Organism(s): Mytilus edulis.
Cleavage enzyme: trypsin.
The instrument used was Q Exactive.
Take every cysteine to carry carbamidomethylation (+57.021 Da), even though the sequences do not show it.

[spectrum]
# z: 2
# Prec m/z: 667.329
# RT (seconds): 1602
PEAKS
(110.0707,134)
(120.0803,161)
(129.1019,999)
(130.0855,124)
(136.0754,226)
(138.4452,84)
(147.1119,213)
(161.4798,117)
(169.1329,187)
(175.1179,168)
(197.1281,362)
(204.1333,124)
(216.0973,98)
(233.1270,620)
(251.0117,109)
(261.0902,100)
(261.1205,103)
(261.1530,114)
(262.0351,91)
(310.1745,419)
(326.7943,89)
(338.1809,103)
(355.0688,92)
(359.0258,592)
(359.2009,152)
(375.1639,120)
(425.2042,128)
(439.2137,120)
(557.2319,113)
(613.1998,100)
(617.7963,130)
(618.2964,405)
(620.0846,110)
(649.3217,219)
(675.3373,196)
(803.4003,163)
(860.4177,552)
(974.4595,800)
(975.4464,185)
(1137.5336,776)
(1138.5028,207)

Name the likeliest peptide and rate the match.
VPYNGQTNTPSR
Reliability: almost certain
Not ruled out: -

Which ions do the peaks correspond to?
136.0754 (imm. Y); 169.1329 (a2+); 175.1179 (y1+); 197.1281 (b2+); 216.0973 (internal-TN); 233.1270 (internal-PY-CO); 261.1205 (internal-PY); 359.2009 (y3+); 375.1639 (internal-PYN); 617.7963 (y11++); 675.3373 (y6+); 803.4003 (y7+); 860.4177 (y8+); 974.4595 (y9+); 975.4464 (b9+); 1137.5336 (y10+)

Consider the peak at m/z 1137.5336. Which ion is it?
m/z 1137.5336 is identified as y10+, representing the last 10 residues (YNGQTNTPSR), charge 1+.

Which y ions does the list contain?
y1, y3, y6, y7, y8, y9, y10 and y11.

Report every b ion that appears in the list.
b2 and b9.